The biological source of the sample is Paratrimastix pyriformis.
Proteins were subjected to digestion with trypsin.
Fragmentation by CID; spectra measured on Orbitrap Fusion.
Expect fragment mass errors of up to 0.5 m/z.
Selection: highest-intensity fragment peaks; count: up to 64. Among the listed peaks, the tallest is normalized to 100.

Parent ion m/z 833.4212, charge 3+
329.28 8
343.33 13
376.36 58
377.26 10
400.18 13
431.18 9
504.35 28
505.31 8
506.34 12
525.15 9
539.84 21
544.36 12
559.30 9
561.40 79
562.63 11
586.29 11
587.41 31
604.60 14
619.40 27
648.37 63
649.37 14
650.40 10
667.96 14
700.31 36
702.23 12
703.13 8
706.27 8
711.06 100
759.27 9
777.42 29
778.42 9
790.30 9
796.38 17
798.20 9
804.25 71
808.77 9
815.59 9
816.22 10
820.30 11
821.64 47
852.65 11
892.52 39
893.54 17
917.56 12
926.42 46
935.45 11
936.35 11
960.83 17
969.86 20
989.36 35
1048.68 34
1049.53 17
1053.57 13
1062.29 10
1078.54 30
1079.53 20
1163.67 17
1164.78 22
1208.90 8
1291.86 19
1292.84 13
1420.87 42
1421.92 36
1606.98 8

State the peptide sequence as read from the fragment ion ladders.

Neutral precursor mass: 2497.242 Da, from m/z 833.4212 at charge 3+.

Reading from the C-terminal end, the y series starts at water plus a proton (19.018):
y1 376.36: +357.34 = K(+229.16)
y2 504.35: +127.99 = Q
y3 561.40: +57.05 = G
y4 648.37: +86.97 = S
y5 777.42: +129.05 = E
y6 892.52: +115.10 = D
y7 1078.54: +186.02 = W
Gap from the last y ion to MH+: 1419.71 = an unresolved gap

b series (read from the N-terminus; start 1.007, a proton):
b1 343.33: +342.32 = L/I with the terminal +229.16
b2 506.34: +163.01 = Y
b3 619.40: +113.06 = L/I
b ion 935.45: +316.05 = a gap that may be C(+57.02) + R (this step gives no order)
b ion 1048.68: +113.23 = L/I
b ion 1163.67: +114.99 = D
b ion 1291.86: +128.19 = Q
b ion 1420.87: +129.01 = E
b ion 1606.98: +186.11 = W

Putting the steps together: [+229.1629]-LYL[316.05 Da]LDQEWDESGQK[+229.1629]. This is not a full sequence. Each L may be isoleucine.

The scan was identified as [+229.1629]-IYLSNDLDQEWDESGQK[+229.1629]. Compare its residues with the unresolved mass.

316.05: SND, 316.102 by calculation
The whole peptide comes to 2497.238 Da, against 2497.242 measured.

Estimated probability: 99%
What each peak is:
- y1, 376.36
- y2, 504.35
- y3, 561.40
- y4, 648.37
- y5, 777.42
- y6, 892.52
- y7, 1078.54
- y7²⁺, 539.84
- y8²⁺, 604.60
- b1, 343.33
- b2, 506.34
- b3, 619.40
- b6, 935.45
- b7, 1048.68
- b8, 1163.67
- b9, 1291.86
- b10, 1420.87
- b10²⁺, 711.06
- b11, 1606.98
- b11²⁺, 804.25
- b13²⁺, 926.42
- b16²⁺, 1062.29
- y3-NH3, 544.36
- b6-H2O, 917.56
- b12-H2O²⁺, 852.65
- y1 13C, 377.26
- y2 13C, 505.31
- y4 13C, 649.37
- y5 13C, 778.42
- y6 13C, 893.54
- b7 13C, 1049.53
- y7 13C, 1079.53
- b9 13C, 1292.84
- b10 13C, 1421.92